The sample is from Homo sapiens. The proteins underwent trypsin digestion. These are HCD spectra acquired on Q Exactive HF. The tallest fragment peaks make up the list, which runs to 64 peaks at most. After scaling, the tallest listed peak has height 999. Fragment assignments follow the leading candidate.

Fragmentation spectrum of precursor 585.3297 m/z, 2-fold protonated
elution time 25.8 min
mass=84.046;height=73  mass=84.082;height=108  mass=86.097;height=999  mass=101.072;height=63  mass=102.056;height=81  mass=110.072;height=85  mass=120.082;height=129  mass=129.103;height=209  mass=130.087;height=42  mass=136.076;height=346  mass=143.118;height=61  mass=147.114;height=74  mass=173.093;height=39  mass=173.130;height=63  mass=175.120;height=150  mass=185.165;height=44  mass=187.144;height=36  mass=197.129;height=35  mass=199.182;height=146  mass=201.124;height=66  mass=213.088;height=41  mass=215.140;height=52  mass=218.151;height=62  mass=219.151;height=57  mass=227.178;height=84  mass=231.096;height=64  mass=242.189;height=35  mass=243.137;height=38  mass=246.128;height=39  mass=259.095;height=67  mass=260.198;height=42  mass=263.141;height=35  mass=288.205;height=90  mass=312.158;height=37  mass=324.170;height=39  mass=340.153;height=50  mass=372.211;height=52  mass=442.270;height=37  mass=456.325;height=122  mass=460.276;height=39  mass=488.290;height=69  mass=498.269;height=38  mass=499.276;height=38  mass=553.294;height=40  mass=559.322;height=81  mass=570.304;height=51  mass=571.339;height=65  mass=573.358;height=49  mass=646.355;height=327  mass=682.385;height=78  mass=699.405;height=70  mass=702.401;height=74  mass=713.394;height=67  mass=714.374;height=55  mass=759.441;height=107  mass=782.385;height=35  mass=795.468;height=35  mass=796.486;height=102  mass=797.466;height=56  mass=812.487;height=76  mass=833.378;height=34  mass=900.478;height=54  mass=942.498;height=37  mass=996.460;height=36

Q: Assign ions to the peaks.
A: 147.114 -> y1 +K | 260.198 -> y2 +L | 456.325 -> y4 +PV | 571.339 -> y5 +D | 699.405 -> y6 +Q | 812.487 -> y7 +L | 259.095 -> b2 +EE | 129.103 -> y1-H2O | 130.087 -> y1-NH3 | 242.189 -> y2-H2O | 682.385 -> y6-NH3 | 795.468 -> y7-NH3 | 340.153 -> b3-H2O | 102.056 -> a1 | 231.096 -> a2 | 312.158 -> internal DPV | 84.046 -> imm(E-H2O) | 84.082 -> imm(K-NH3) | 86.097 -> imm(L/I) | 101.072 -> imm(Q)

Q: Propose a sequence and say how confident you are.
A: EEVLQDPVLK
Confidence: 0.99

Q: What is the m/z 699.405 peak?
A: m/z 699.405 corresponds to y6, i.e. the last 6 residues (QDPVLK), charge 1+.